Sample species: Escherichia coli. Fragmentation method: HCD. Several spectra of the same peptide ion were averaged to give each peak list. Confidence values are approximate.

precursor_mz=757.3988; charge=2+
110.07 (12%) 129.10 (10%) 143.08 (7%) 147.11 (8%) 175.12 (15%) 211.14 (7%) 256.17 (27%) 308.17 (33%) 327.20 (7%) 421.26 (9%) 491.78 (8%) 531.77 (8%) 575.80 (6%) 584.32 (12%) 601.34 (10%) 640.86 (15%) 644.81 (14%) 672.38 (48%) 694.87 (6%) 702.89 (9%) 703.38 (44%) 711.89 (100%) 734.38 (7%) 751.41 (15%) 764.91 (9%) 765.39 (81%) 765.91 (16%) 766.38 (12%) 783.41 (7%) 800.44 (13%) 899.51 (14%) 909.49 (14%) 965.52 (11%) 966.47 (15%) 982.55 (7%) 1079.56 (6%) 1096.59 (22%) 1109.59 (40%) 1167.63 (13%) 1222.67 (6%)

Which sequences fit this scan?
AALANM(carb)VQAAQNLR (confident)

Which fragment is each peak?
mz,ion
175.12,y1
601.34,y5
672.38,y6
800.44,y7
899.51,y8
143.08,b2
256.17,b3
327.20,b4
584.32,y5-NH3
783.41,y7-NH3

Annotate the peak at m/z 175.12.
m/z 175.12 is labelled y1, which refers to the last residue (R), charge 1+.

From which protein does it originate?
5-methyltetrahydropteroyltriglutamate--homocysteine methyltransferase (metE, P25665), residues 738 to 751.

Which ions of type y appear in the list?
y1, y5, y6, y7 and y8.